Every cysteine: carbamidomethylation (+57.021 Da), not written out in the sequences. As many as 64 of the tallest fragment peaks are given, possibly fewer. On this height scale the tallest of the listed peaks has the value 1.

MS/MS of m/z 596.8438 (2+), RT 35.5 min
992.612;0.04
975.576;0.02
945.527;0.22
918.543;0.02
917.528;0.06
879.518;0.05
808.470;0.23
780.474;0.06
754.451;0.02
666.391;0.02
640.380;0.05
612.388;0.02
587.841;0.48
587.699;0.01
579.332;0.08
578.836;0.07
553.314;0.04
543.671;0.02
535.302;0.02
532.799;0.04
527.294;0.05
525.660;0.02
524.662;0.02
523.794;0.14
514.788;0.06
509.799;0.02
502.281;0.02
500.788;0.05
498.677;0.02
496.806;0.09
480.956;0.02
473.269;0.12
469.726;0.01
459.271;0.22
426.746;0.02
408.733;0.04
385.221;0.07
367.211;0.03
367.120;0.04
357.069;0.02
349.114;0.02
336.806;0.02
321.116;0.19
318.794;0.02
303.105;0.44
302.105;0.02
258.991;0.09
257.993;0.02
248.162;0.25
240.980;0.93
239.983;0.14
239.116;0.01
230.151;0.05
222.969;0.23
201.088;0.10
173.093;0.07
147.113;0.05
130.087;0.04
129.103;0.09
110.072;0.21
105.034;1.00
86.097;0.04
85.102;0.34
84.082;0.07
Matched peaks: 147.113 is y1, 248.162 is y2, 385.221 is y3, 553.314 is y5, 666.391 is y6, 879.518 is y8, 992.612 is y9, 496.806 is y9²⁺, 201.088 is b2, 527.294 is b5, 640.380 is b6, 808.470 is b8, 945.527 is b9, 473.269 is b9²⁺, 523.794 is b10²⁺, 129.103 is y1-H2O, 130.087 is y1-NH3, 230.151 is y2-H2O, 367.211 is y3-H2O, 535.302 is y5-H2O, 975.576 is y9-NH3, 514.788 is b10-H2O²⁺, 173.093 is a2, 612.388 is a6, 780.474 is a8, 587.841 is prec-H2O²⁺, 84.082 is imm. K-NH3, 86.097 is imm. L/I, 110.072 is imm. H
Putative peptide: AELGRLPAHTK (very strong)
Modified residues: none
Calculated mass: 1191.6724 Da
Mass error: +0.5 ppm
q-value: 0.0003
Neutral mass: 1191.673 Da

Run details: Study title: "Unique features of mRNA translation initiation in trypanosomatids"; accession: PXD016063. Species listed for the study: Leishmania tarentolae and Trypanosoma cruzi strain CL Brener. The digestion used trypsin. Note that the instrument was Q Exactive.